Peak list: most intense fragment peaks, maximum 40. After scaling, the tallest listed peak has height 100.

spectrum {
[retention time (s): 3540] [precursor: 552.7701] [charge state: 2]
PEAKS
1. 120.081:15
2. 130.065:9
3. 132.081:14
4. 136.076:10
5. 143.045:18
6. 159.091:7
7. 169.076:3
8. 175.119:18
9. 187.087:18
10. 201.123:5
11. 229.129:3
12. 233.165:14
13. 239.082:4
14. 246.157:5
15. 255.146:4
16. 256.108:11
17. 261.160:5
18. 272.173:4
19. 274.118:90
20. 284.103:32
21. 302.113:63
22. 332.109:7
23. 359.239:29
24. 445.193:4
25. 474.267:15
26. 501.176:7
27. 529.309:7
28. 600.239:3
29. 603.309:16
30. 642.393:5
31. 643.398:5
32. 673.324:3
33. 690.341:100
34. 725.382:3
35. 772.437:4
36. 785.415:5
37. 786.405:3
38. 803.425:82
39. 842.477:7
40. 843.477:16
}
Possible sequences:
1) DWLSEDLAR - very strong
Modified residues: none
Cleavages seen: 7 of 8
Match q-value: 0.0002
Organism: Mycobacterium tuberculosis
Measured neutral mass: 1103.526 Da
Order not fixed by the main ion series: D1-W2
Annotation: 175.12 -> y1+; 246.16 -> y2+; 359.24 -> y3+; 474.27 -> y4+; 603.31 -> y5+; 690.34 -> y6+; 803.43 -> y7+; 302.11 -> b2+; 229.13 -> y2-NH3+; 785.42 -> y7-H2O+; 786.41 -> y7-NH3+; 284.10 -> b2-H2O+; 274.12 -> a2+; 201.12 -> LS internal; 332.11 -> SED internal; 445.19 -> LSED internal; 159.09 -> immonium W

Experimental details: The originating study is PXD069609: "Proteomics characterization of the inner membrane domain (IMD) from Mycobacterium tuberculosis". Species sampled: Mycobacterium tuberculosis TBR27. Recorded for this sample: material: inner membrane domain fraction; medium: Middlebrook 7H9 with OADC. For digestion, trypsin was used. These spectra were measured on Q Exactive.